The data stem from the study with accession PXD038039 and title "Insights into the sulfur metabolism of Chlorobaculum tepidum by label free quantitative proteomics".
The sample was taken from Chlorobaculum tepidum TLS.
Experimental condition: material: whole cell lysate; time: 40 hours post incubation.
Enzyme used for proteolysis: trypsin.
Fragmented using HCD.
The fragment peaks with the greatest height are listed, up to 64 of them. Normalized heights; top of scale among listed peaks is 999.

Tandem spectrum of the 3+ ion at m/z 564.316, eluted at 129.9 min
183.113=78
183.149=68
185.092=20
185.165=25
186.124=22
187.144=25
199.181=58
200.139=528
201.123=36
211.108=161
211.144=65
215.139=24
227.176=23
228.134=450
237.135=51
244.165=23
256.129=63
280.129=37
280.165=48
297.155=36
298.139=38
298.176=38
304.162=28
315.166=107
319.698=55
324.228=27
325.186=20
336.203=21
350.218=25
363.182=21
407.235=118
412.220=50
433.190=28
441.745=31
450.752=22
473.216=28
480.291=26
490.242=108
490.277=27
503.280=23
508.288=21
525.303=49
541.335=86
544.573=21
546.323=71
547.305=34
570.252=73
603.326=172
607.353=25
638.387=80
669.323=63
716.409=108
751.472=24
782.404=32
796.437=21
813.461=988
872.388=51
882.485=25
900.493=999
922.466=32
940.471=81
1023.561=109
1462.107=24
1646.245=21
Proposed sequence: LLKGEPIGTLVHVGEE
Assignment confidence: probable
Next best: none
Modifications: none
Formula: C76H127N19O24
Theoretical neutral mass: 1689.9301 Da
Share of listed intensity explained: 11%
From protein: Uridylate kinase (pyrH, P59003)
Location: 224-239
Species: Chlorobaculum tepidum
Stretches of unproven order: K3-E5, G8-T9, V13-E16
Fragment annotation: 433.190 [y4]; 570.252 [y5]; 669.323 [y6]; 782.404 [y7]; 940.471 [y9]; 227.176 [b2]; 541.335 [b5]; 638.387 [b6]; 319.698 [b6(2+)]; 751.472 [b7]; 922.466 [y9-H2O]; 199.181 [a2]
Likely co-fragmented peptide: NLSPLLWER, charge 2, m/z 564.31; its peaks: 228.134 [b2]; 304.162 [y2]; 315.166 [b3]; 412.220 [b4]; 490.242 [y3]; 525.303 [b5]; 603.326 [y4]; 716.409 [y5]; 813.461 [y6]; 900.493 [y7]